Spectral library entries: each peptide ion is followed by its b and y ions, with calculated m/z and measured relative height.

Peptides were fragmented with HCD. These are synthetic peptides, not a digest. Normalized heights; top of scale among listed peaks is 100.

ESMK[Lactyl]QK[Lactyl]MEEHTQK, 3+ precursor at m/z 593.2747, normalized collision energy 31
138.089=4 (y2^2)
147.113=100 (y1)
217.082=19 (b2)
257.143=16 (y4^2)
275.171=9 (y2)
321.664=12 (y5^2)
376.219=36 (y3)
386.185=38 (y6^2)
451.705=42 (y7^2)
513.278=53 (y4)
548.238=5 (b4)
551.763=92 (y8^2)
615.793=46 (y9^2)
642.321=30 (y5)
715.851=36 (y10^2)
771.363=24 (y6)
781.371=4 (y11^2)
816.356=21 (b12^2)
824.887=8 (y12^2)
876.413=2 (b6)
902.404=41 (y7)
1102.520=29 (y8)

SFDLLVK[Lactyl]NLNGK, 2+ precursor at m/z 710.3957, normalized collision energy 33
147.113=5 (y1)
204.134=11 (y2)
235.108=27 (b2)
318.177=22 (y3)
350.135=100 (b3)
422.748=1 (y7^2)
431.261=11 (y4)
463.219=21 (b4)
479.290=1 (y8^2)
545.304=29 (y5)
576.303=8 (b5)
675.371=3 (b6)
745.420=50 (y6)
844.489=55 (y7)
957.573=38 (y8)
1070.657=10 (y9)
1102.614=1 (b9)
1185.684=18 (y10)

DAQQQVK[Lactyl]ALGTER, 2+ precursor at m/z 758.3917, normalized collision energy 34
175.119=39 (y1)
187.071=19 (b2)
304.162=7 (y2)
315.130=16 (b3)
405.209=8 (y3)
443.188=10 (b4)
462.231=56 (y4)
571.247=13 (b5)
575.315=29 (y5)
646.352=55 (y6)
670.315=5 (b6)
846.468=100 (y7)
945.536=74 (y8)
1073.595=58 (y9)
1201.654=35 (y10)

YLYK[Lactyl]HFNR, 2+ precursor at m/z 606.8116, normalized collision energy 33
175.119=45 (y1)
277.155=30 (b2)
287.148=8 (y4^2)
289.162=14 (y2)
387.206=11 (y5^2)
436.230=30 (y3)
440.218=6 (b3)
468.738=36 (y6^2)
525.280=17 (y7^2)
573.289=81 (y4)
773.405=54 (y5)
777.393=2 (b5)
936.469=100 (y6)
1049.553=15 (y7)

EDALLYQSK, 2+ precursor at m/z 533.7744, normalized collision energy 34
147.113=26 (y1)
234.145=46 (y2)
245.077=37 (b2)
316.114=25 (b3)
362.203=27 (y3)
429.198=5 (b4)
525.267=100 (y4)
638.351=100 (y5)
751.435=29 (y6)
822.472=21 (y7)
937.499=8 (y8)

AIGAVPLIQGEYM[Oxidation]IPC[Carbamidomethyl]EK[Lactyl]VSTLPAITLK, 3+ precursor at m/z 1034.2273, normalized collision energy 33
147.113=26 (y1)
185.128=13 (b2)
242.150=51 (b3)
260.197=9 (y2)
313.187=45 (b4)
361.245=44 (y3)
412.255=17 (b5)
474.329=10 (y4)
509.308=6 (b6)
622.392=5 (b7)
642.419=100 (y6)
735.476=12 (b8)
755.503=16 (y7)
856.550=16 (y8)
920.556=9 (b10)
943.582=74 (y9)
1042.651=31 (y10)
1091.063=10 (y18^2)
1212.662=5 (b12)
1242.767=7 (y11)
1359.698=8 (b13)
1371.809=7 (y12)
1472.782=9 (b14)

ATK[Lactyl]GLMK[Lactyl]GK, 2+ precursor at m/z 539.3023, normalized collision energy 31
147.113=6 (y1)
173.092=26 (b2)
204.134=26 (y2)
373.208=7 (b3)
404.250=26 (y3)
430.230=5 (b4)
453.260=50 (y7^2)
466.250=1 (b8^2)
503.784=15 (y8^2)
535.291=32 (y4)
543.314=3 (b5)
648.375=18 (y5)
674.354=1 (b6)
705.396=100 (y6)
905.512=42 (y7)
931.492=1 (b8)
1006.560=3 (y8)

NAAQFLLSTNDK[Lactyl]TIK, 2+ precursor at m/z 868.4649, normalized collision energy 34
147.113=36 (y1)
186.087=65 (b2)
257.124=57 (b3)
260.197=12 (y2)
361.245=16 (y3)
385.183=22 (b4)
532.251=20 (b5)
561.361=32 (y4)
645.336=6 (b6)
676.377=11 (y11^2)
676.388=11 (y5)
790.430=23 (y6)
811.443=4 (y14^2)
891.478=29 (y7)
978.510=100 (y8)
1091.594=77 (y9)
1204.678=49 (y10)
1351.747=38 (y11)
1479.805=6 (y12)

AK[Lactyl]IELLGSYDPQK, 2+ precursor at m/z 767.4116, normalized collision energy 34
147.113=4 (y1)
272.160=95 (b2)
275.171=5 (y2)
369.177=1 (y6^2)
372.224=100 (y3)
385.245=26 (b3)
487.251=13 (y4)
514.287=16 (b4)
627.371=8 (b5)
650.314=8 (y5)
737.346=11 (y6)
740.455=1 (b6)
794.368=56 (y7)
907.452=34 (y8)
1020.536=23 (y9)
1047.572=1 (b9)
1149.579=34 (y10)
1262.663=35 (y11)

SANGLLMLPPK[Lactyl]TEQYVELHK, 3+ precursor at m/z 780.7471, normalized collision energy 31
147.113=11 (y1)
159.076=19 (b2)
273.119=5 (b3)
284.172=9 (y2)
330.141=15 (b4)
397.256=5 (y3)
523.269=5 (y8^2)
526.298=6 (y4)
556.309=1 (b6)
687.349=2 (b7)
722.378=18 (y11^2)
770.904=100 (y12^2)
788.430=2 (y6)
827.446=7 (y13^2)
892.966=1 (y14^2)
916.489=1 (y7)
949.508=1 (y15^2)
1006.050=2 (y16^2)
1045.531=2 (y8)
1097.564=1 (b19^2)
1146.579=4 (y9)
1443.748=7 (y11)
1540.801=6 (y12)
1784.925=1 (y14)

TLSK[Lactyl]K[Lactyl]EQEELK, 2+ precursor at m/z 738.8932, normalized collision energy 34
147.113=30 (y1)
215.139=42 (b2)
260.197=19 (y2)
302.171=10 (b3)
389.239=12 (y3)
502.287=4 (b4)
518.282=19 (y4)
588.311=17 (y8^2)
631.827=11 (y9^2)
646.341=25 (y5)
775.383=66 (y6)
975.499=92 (y7)
1175.615=24 (y8)
1262.647=100 (y9)
1375.731=3 (y10)

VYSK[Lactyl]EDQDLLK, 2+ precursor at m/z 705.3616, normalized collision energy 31
147.113=45 (y1)
260.197=24 (y2)
263.139=58 (b2)
350.171=8 (b3)
373.281=15 (y3)
488.308=21 (y4)
530.780=19 (y8^2)
550.287=1 (b4)
574.296=18 (y9^2)
616.366=17 (y5)
632.309=1 (b10^2)
655.827=4 (y10^2)
679.330=2 (b5)
731.393=30 (y6)
794.357=1 (b6)
860.436=72 (y7)
922.415=1 (b7)
1037.442=4 (b8)
1060.552=26 (y8)
1147.584=100 (y9)
1263.610=1 (b10)
1310.647=9 (y10)

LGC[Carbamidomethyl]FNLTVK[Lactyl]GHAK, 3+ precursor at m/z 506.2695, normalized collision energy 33
147.113=35 (y1)
171.113=20 (b2)
218.150=25 (y2)
306.677=22 (y5^2)
331.143=14 (b3)
355.209=20 (y3)
356.211=9 (y6^2)
406.735=9 (y7^2)
412.230=53 (y4)
593.833=9 (y10^2)
612.346=85 (y5)
702.359=6 (y12^2)
711.415=82 (y6)
812.462=100 (y7)
925.547=22 (y8)
1039.589=19 (y9)
1186.658=13 (y10)